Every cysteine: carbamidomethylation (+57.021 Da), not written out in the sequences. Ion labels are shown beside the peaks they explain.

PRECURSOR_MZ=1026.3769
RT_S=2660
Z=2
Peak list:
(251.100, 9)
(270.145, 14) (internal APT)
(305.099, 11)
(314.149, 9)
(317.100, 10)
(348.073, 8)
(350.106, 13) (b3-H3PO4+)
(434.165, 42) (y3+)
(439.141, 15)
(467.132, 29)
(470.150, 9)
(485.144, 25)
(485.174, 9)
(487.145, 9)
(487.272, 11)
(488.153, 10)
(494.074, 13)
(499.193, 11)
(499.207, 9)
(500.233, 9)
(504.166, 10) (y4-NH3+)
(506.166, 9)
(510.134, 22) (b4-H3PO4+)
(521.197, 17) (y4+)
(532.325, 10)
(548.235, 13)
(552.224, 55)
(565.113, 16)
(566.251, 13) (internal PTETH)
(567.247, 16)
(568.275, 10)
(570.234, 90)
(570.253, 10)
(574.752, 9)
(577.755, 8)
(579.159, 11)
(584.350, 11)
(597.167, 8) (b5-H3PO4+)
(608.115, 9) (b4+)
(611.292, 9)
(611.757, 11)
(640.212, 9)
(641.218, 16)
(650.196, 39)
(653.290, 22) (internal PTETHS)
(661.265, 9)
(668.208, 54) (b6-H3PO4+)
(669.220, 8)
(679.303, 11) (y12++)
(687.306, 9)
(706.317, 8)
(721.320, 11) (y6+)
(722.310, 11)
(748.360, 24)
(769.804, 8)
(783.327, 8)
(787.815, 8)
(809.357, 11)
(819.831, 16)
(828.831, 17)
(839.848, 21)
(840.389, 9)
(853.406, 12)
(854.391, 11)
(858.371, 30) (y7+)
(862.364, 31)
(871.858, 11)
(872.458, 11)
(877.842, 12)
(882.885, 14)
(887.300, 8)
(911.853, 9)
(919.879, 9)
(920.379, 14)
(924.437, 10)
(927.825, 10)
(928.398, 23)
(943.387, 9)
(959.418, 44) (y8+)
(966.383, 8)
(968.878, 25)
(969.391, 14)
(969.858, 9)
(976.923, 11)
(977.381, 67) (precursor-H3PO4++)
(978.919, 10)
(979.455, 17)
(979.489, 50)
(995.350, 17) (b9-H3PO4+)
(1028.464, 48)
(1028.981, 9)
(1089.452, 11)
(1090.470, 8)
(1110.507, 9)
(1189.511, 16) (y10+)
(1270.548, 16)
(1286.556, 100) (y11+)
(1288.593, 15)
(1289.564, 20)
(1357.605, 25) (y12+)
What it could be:
#1 LS[Phospho]S[Phospho]CSAPTETHSLSWDN: 0.55
#2 LS[Phospho]SCS[Phospho]APTETHSLSWDN: 0.25
#3 LSS[Phospho]CS[Phospho]APTETHSLSWDN: 0.15
Protein match: C-C chemokine receptor type 10 (CCR10, P46092)
Protein's organism: Homo sapiens
Measured neutral mass: 2050.739 Da

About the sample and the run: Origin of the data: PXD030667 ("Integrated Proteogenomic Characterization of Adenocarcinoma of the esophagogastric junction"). Source organism: Homo sapiens. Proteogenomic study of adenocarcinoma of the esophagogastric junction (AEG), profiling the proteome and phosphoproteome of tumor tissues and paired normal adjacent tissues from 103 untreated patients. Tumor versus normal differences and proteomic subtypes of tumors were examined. Enzyme: trypsin. Instrument | autoflex.